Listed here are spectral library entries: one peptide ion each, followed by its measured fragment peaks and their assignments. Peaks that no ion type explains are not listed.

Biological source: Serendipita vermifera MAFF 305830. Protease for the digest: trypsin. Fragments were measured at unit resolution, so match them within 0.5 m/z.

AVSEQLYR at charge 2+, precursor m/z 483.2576
    143.22,59 = a2+
    171.11,126 = b2+
    175.25,28 = y1+
    258.27,35 = b3+
    338.36,95 = y2+
    398.21,97 = y6++
    474.39,729 = precursor-H2O++
    579.47,55 = y4+
    708.46,71 = y5+
    795.39,1000 = y6+
Estimated confidence: high

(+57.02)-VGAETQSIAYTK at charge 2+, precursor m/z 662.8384
    214.15,102 = b2+
    411.33,259 = y3+
    414.43,177 = b4+
    482.35,170 = y4+
    515.18,97 = b5+
    595.44,67 = y5+
    653.76,1000 = precursor-H2O++
    682.57,262 = y6+
    683.56,56 = y6+ iso1
    810.51,179 = y7+
    826.58,69 = b8-NH3+
    911.46,208 = y8+
    914.58,234 = b9+
    1040.53,255 = y9+
    1077.68,72 = b10+
    1093.60,73 = y10-H2O+
    1111.66,293 = y10+
    1161.59,60 = b11-NH3+
    1168.61,202 = y11+
    1178.69,139 = b11+
Estimated confidence: fairly high

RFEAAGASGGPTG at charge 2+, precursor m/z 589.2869
    274.25,96 = y3+
    388.32,101 = y5+
    433.33,87 = b3+
    434.24,31 = b3+ iso1
    475.31,412 = y6+
    504.35,89 = b4+
    551.98,855 = b12++
    575.44,197 = b5+
    580.19,1000 = precursor-H2O++
    603.56,105 = y8+
    632.47,31 = b6+
    745.35,134 = y10+
    772.52,34 = b8-H2O+
    790.36,270 = b8+
    791.41,58 = b8+ iso1
    847.52,88 = b9+
    848.43,48 = b9+ iso1
    904.40,241 = b10+
    905.48,78 = b10+ iso1
Estimated confidence: high